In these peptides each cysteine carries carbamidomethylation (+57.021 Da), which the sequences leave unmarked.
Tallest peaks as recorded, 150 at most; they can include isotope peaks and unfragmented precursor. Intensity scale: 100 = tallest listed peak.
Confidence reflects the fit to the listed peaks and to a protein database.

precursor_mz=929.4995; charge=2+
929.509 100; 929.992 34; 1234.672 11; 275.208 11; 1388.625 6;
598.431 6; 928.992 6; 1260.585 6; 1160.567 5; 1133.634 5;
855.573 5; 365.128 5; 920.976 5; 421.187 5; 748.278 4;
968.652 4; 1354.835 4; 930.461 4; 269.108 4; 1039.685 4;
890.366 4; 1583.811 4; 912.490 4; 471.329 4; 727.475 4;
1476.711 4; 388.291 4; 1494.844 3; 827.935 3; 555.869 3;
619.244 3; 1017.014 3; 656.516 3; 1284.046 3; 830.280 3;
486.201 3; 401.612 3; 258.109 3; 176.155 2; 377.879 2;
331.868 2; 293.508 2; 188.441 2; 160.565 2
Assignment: [Gln->pyro-Glu]-QFSSADEAALKEPIIKK
Reliability: almost certain
Next best: none found
Mods: cyclisation to pyroglutamate on the N-terminus | Formula: C84H136N20O27 | Monoisotopic mass: 1856.9884 Da | Error: -2.1 ppm | Matched intensity: 56% | Bonds covered: 9 of 16 | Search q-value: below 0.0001 | Organism: Homo sapiens
What each peak is: [(275.208, "y2+"), (388.291, "y3+"), (486.201, "b5-H2O+"), (555.869, "y10++"), (598.431, "y5+"), (619.244, "b6+"), (727.475, "y6+"), (748.278, "b7+"), (855.573, "y7+"), (890.366, "b9+"), (920.976, "parent-NH3++"), (929.509, "parent++"), (968.652, "y8+"), (1039.685, "y9+"), (1260.585, "b12+"), (1494.844, "y14-H2O+"), (1583.811, "b15+")]
Looks chimeric with: GFCFITFKEEEPVKK [z=2] - b3+ 365.128, y4+ 471.329, y10+ 1234.672, b11+ 1388.625

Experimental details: Sampled organism(s): Homo sapiens. Sample details: material: retinal pigment epithelium, organelle-enriched fraction; clinical group: early AMD (Minnesota Grading System stage 2). Proteins were subjected to digestion with trypsin. The spectra were recorded on Orbitrap Fusion Lumos.